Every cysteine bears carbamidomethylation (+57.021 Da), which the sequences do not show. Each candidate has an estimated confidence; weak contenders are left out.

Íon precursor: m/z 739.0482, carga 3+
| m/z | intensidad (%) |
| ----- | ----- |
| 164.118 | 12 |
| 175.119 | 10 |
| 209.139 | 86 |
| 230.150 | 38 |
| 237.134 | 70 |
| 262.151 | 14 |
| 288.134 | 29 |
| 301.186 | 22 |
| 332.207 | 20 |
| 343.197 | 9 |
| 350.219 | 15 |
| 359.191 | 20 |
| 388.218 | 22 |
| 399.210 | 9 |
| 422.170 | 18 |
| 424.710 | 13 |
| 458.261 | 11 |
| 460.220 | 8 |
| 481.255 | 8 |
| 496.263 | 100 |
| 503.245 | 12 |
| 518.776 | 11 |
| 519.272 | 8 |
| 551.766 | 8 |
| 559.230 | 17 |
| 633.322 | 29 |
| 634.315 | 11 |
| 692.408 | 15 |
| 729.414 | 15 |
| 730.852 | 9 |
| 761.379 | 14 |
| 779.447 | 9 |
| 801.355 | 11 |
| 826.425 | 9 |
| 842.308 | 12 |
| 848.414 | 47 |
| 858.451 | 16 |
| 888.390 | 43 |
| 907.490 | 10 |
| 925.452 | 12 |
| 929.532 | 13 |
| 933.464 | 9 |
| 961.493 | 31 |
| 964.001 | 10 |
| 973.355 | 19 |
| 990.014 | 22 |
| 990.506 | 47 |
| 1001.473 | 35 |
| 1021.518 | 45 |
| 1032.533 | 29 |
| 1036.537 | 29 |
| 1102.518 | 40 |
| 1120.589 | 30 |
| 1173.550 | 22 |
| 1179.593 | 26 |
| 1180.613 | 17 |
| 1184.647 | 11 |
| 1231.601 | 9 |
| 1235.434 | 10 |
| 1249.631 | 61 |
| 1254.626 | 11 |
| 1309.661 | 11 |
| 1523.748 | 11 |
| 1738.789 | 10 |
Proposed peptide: HVIQTLSQEFALSQHPHSR, 99%
Molecular formula: C97H151N31O29; Share of listed intensity explained: 46%; Precursor neutral mass: 2214.123 Da
Ions assigned:
175.12,y(1)
209.14,a(2)
237.13,b(2)
262.15,y(2)
332.21,b(3)-18
343.20,internal IQT
350.22,b(3)
399.21,y(3)
424.71,y(7)^2+
481.26,y(8)^2+
496.26,y(4)
518.78,b(9)^2+
633.32,y(5)
692.41,b(6)
761.38,y(6)
779.45,b(7)
848.41,y(7)
907.49,b(8)
933.46,y(16)^2+
961.49,y(8)
990.01,y(17)^2+
1032.53,y(9)
1036.54,b(9)
1179.59,y(10)
1523.75,y(13)
Another precursor seems to contribute: TKEVYELLDSPGK (2+, m/z 739.89): b(2) 230.15, y(3) 301.19, b(3) 359.19, y(4) 388.22, b(4) 458.26, y(5) 503.25, y(7) 729.41, y(8) 858.45, y(9) 1021.52, y(10) 1120.59, y(11) 1249.63

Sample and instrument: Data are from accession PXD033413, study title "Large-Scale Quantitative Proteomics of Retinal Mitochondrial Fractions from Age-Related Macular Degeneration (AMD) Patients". organism=Homo sapiens. The sample: material: retinal pigment epithelium, organelle-enriched fraction; clinical group: early AMD (Minnesota Grading System stage 2). The sample was digested using trypsin. For these measurements the instrument was Orbitrap Fusion Lumos.